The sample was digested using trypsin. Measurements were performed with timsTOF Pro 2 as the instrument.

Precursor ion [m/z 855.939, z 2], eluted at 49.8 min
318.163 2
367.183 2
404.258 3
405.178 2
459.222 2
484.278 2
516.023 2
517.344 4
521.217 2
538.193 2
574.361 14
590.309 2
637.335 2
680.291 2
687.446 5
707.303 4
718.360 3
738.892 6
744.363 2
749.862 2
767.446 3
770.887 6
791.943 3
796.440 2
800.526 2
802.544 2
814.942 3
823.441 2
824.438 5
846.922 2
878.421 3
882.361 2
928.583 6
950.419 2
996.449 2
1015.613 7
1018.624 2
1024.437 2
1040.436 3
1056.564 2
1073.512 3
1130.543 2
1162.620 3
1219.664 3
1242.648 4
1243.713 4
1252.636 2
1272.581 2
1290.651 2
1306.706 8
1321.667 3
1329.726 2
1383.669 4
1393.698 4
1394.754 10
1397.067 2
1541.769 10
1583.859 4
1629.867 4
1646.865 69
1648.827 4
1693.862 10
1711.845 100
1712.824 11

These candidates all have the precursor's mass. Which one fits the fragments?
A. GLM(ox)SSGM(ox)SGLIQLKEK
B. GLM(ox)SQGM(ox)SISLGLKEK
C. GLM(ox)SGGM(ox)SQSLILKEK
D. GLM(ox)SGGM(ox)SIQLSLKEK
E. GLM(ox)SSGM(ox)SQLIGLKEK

Best fit: E

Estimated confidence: very strong
Annotation: 574.361 -> y5 | 1306.706 -> y12 | 1015.613 -> y9 | 928.583 -> y8 | 770.887 -> y14²⁺ | 738.892 -> y14-CH4SO²⁺ | 687.446 -> y6 | 517.344 -> y4 | 404.258 -> y3 | 1219.664 -> y11 | 718.360 -> b14²⁺ | 1024.437 -> b10 | 996.449 -> a10 | 405.178 -> b4 | 800.526 -> y7 | 846.922 -> precursor-H2O²⁺